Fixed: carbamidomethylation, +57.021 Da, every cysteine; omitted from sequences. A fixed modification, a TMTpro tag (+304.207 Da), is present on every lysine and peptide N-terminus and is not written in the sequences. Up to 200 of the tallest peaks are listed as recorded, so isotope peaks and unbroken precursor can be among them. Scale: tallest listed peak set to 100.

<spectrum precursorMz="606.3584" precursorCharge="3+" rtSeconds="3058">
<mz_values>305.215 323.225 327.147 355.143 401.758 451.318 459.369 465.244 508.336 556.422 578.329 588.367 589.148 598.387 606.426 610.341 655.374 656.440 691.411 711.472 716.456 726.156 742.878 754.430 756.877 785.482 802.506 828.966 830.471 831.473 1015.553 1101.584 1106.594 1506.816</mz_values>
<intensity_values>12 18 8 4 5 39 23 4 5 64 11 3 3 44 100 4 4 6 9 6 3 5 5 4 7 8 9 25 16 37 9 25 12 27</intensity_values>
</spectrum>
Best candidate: RLVECGSLFK (confidence 90%)
Chemical formula: C69[13C]14H139N17[15N]4O21S; Theoretical neutral mass: 1816.0526 Da; Mass error: +0.4 ppm; Matched intensity: 27%; From protein: Plexin-B2 (PLXNB2, O15031)
Interpreted peaks: 451.318: y1 +K, 598.387: y2 +F, 711.472: y3 +L, 1015.553: y6 +CGS, 802.506: b4, 401.758: b4(2+), 1106.594: b7 +CGS, 610.341: b8(2+) +L, 656.440: b3-NH3, 785.482: b4-NH3, 305.215: whole tag

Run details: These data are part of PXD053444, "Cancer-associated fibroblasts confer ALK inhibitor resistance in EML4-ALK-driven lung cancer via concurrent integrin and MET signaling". The sample derives from Homo sapiens. Experimental condition: run type: fraction series; extract: whole proteome (no phospho-enrichment); tmt channels: vehicle (DMSO) or ALK inhibitor (AL1), monoculture or coculture with fibroblasts, 4 replicates each; fraction: 24. enzyme=trypsin. Data acquired on Q Exactive.